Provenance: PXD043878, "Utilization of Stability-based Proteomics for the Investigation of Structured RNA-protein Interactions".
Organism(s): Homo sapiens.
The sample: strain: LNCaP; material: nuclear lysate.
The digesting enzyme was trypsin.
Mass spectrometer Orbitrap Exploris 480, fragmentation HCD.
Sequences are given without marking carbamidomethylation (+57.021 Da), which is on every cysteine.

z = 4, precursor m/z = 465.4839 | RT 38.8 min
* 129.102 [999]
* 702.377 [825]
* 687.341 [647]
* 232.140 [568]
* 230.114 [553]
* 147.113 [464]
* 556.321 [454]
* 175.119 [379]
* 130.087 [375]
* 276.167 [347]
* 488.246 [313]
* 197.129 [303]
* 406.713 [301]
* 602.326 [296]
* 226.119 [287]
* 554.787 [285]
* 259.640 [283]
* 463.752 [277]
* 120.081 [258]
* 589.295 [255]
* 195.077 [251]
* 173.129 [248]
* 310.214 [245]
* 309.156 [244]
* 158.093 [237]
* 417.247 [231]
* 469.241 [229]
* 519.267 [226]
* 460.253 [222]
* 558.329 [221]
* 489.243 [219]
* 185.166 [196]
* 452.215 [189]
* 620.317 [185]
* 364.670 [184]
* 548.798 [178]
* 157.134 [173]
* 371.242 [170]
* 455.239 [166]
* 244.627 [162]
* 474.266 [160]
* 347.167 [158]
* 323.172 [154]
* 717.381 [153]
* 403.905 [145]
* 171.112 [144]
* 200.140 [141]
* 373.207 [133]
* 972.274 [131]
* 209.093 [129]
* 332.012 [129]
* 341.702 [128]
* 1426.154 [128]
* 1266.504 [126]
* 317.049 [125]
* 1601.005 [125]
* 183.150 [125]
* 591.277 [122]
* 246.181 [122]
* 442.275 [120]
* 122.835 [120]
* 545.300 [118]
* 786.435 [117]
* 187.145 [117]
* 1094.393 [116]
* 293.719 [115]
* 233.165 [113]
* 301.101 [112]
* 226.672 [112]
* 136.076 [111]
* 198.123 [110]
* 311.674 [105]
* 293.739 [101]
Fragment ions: 158.093 [y1-NH3]; 175.119 [y1]; 371.242 [y3-CH4SO]; 406.713 [b7(2+)]; 442.275 [y4-CH4SO]; 455.239 [b8(2+)]; 519.267 [b9(2+)]; 554.787 [b10(2+)]; 556.321 [y5-CH4SO]; 620.317 [y5]
Peptide call: KEEKAEPPQAMNALM[Oxidation]R, good
Modified residues: oxidation on M15; Molecular formula: C77H131N23O26S2; Error: -0.6 ppm; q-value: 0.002; Protein match: Interleukin enhancer-binding factor 3 (ILF3, Q12906); Location: 393-408; Taxon: Homo sapiens; Stretches of unproven order: K1-P7, N12-M15